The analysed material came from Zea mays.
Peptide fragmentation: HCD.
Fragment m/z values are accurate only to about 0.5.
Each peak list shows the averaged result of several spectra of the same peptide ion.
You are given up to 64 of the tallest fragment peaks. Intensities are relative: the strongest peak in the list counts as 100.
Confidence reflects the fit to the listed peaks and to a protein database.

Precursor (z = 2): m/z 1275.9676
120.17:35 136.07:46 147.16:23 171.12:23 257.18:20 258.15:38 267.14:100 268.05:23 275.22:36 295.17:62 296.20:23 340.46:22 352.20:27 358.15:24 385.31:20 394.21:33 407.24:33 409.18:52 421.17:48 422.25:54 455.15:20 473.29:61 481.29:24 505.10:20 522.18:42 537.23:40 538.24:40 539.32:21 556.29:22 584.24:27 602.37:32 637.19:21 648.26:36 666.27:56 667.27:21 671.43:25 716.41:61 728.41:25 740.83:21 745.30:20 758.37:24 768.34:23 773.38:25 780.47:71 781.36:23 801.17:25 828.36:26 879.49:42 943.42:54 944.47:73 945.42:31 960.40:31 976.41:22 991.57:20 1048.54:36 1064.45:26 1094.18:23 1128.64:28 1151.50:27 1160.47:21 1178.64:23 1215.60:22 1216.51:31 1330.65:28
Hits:
1. FFGSYS[Phospho]SSDYDSGQYNEDM[Oxidation]QK, probability 35%
2. FFGSYSS[Phospho]SDYDSGQYNEDM[Oxidation]QK, probability 25%
3. FFGSYSSS[Phospho]DYDSGQYNEDM[Oxidation]QK, probability 20%
4. FFGS[Phospho]YSSSDYDSGQYNEDM[Oxidation]QK, probability 15%
Fragment matches for the first candidate: 136.07 [Imm-Y], 147.16 [y1], 257.18 [y2-H2O], 267.14 [a2], 275.22 [y2], 295.17 [b2], 352.20 [b3], 421.17 [b4-H2O], 422.25 [y3], 537.23 [y4], 584.24 [b5-H2O], 602.37 [b5], 666.27 [y5], 667.27 [y5 isotope], 671.43 [b6-H3PO4], 758.37 [b7-H3PO4], 780.47 [y6], 781.36 [y6 isotope], 828.36 [a7], 943.42 [y7], 960.40 [b9-H3PO4], 1128.64 [y9], 1215.60 [y10], 1330.65 [y11]